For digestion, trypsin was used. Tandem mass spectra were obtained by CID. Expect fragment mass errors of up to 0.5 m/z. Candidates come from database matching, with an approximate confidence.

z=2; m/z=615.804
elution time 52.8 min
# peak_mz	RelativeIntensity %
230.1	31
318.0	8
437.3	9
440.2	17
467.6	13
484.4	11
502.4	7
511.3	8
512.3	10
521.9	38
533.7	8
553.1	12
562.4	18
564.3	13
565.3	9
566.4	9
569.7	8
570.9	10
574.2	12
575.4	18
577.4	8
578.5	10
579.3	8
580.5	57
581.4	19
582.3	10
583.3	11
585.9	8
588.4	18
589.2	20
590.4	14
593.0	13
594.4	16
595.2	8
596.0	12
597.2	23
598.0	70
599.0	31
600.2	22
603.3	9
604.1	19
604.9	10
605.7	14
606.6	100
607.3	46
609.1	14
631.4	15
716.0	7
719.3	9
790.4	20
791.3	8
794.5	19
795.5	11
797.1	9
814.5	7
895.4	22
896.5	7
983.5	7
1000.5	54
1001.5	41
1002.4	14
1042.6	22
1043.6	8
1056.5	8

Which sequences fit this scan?
STFTYDELVR
Confidence in the match: near certain

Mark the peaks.
437.3	b4
521.9	y8²⁺
606.6	precursor-H2O²⁺
631.4	y5
794.5	y6
795.5	y6 iso1
895.4	y7
896.5	y7 iso1
1042.6	y8
1043.6	y8 iso1
1056.5	b9

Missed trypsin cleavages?
No site was missed.

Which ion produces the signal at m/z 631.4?
m/z 631.4 is y5: the last 5 residues (DELVR), charge 1+.

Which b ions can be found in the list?
b4 and b9.

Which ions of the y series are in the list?
y5, y6, y7 and y8.